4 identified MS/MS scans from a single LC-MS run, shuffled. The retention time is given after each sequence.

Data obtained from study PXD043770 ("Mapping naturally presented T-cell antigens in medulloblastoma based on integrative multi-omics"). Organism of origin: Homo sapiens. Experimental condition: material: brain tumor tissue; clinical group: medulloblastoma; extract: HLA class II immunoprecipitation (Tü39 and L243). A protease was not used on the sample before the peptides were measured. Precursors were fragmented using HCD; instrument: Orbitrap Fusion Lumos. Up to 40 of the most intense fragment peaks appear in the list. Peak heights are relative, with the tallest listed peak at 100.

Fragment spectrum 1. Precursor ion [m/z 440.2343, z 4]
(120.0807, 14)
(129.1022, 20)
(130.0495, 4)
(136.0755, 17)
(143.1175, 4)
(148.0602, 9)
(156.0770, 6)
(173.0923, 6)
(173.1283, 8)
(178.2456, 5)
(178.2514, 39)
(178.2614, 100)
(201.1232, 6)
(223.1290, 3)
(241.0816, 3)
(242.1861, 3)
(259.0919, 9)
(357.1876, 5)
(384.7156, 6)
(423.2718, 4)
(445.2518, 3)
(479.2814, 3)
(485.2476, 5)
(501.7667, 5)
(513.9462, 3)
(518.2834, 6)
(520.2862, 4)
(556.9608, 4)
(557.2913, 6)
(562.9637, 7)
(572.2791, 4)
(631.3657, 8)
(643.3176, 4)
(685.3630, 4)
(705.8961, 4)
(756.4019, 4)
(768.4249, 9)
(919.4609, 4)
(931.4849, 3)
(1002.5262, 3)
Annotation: 148.0602 (y1 +E); 518.2834 (y4 +KIE); 631.3657 (y5 +L); 768.4249 (y6 +H); 384.7156 (y6++); 931.4849 (y7 +Y); 1002.5262 (y8 +A); 501.7667 (y8++); 562.9637 (y14+++); 357.1876 (b3 +AER); 643.3176 (b6 +AQS); 756.4019 (b7 +I); 130.0495 (y1-H2O); 259.0919 (y2-H2O); 173.0923 (a2); 485.2476 (internal ERAQ); 136.0755 (imm(Y))
Call: AERAQSIAYHLKIEE
Match confidence: near certain
RT (min): 41.5

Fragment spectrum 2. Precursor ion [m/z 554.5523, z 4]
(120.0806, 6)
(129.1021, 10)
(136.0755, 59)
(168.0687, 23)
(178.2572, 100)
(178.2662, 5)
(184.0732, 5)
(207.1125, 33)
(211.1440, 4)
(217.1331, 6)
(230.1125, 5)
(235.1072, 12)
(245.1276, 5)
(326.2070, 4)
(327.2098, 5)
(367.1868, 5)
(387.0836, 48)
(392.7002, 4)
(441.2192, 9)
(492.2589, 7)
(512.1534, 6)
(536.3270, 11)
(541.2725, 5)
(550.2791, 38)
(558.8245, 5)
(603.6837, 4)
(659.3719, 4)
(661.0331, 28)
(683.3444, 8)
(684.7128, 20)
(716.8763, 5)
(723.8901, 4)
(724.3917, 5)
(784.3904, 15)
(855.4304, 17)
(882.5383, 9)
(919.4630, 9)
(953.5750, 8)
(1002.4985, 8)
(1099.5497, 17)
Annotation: 441.2192 (y3 +HER); 683.3444 (y5 +EL); 784.3904 (y6 +T); 392.7002 (y6++); 855.4304 (y7 +A); 1002.4985 (y8 +F); 1099.5497 (y9 +P); 550.2791 (y9++); 367.1868 (y9+++); 603.6837 (y15+++); 661.0331 (y17+++ +GD); 684.7128 (y18+++ +A); 235.1072 (b2 +YA); 558.8245 (b10++); 541.2725 (y9-H2O++); 207.1125 (a2); 217.1331 (internal PF-CO); 245.1276 (internal PF); 120.0806 (imm(F)); 136.0755 (imm(Y))
Call: YAGDLQKKLVPFATELHER
Match confidence: near certain
RT (min): 54.4

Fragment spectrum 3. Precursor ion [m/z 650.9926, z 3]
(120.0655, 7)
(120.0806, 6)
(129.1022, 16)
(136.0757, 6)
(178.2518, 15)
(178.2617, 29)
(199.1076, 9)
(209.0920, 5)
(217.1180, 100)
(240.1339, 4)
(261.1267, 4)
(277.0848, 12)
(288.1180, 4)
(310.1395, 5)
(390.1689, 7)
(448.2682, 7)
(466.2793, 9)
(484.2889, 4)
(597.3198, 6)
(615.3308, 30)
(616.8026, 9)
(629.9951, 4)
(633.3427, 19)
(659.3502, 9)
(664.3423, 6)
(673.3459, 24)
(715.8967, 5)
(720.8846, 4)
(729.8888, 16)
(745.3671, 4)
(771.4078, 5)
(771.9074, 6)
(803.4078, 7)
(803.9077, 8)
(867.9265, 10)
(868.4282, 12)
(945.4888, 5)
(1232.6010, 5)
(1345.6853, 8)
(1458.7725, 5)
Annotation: 120.0655 (y1 +T); 217.1180 (y2 +P); 745.3671 (b6); 945.4888 (b8 +TV); 1232.6010 (b11 +SEA); 616.8026 (b11++); 1345.6853 (b12 +L); 673.3459 (b12++); 1458.7725 (b13 +L); 729.8888 (b13++); 803.4078 (b14++ +M(ox)); 867.9265 (b15++ +E); 199.1076 (y2-H2O); 240.1339 (b2-H2O); 664.3423 (b12-H2O++); 720.8846 (b13-H2O++); 261.1267 (internal LM(ox)); 277.0848 (internal M(ox)E); 288.1180 (internal SEA); 390.1689 (internal LM(ox)E); 803.9077 (b14++ 13C); 868.4282 (b15++ 13C)
Call: KETEEKTVSEALLM(ox)EPT
Match confidence: near certain
RT (min): 48.0

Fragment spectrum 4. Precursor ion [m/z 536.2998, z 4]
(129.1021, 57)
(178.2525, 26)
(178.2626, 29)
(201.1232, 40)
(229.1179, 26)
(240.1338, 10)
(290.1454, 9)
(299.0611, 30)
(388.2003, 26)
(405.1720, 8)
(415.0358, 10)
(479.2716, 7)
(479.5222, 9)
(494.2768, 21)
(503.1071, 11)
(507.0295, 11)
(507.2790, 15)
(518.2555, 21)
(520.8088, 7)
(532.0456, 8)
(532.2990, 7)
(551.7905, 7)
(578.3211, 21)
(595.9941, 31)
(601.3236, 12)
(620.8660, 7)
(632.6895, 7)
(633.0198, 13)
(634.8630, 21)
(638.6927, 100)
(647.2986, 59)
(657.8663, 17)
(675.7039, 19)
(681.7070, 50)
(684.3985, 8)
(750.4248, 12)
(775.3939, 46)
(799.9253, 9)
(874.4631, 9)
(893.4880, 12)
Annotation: 290.1454 (y2 +RD); 405.1720 (y3 +D); 518.2555 (y4 +L); 647.2986 (y5 +E); 775.3939 (y6 +K); 388.2003 (y6++); 874.4631 (y7 +V); 494.2768 (y8++ +L); 551.7905 (y9++ +D); 601.3236 (y10++ +V); 657.8663 (y11++ +I); 750.4248 (y13++ +GK); 893.4880 (y16++ +GTQ); 595.9941 (y16+++); 638.6927 (y17+++ +K); 479.2716 (y17++++); 681.7070 (y18+++ +E); 229.1179 (b2 +VE); 520.8088 (b10++); 578.3211 (b11++ +D); 634.8630 (b12++ +L); 684.3985 (b13++ +V); 201.1232 (a2); 532.0456 (p-NH3++++); 479.5222 (y17++++ 13C); 532.2990 (p-NH3++++ 13C)
Call: VEKGTQGKIVDLVKELDRD
Match confidence: near certain
RT (min): 55.4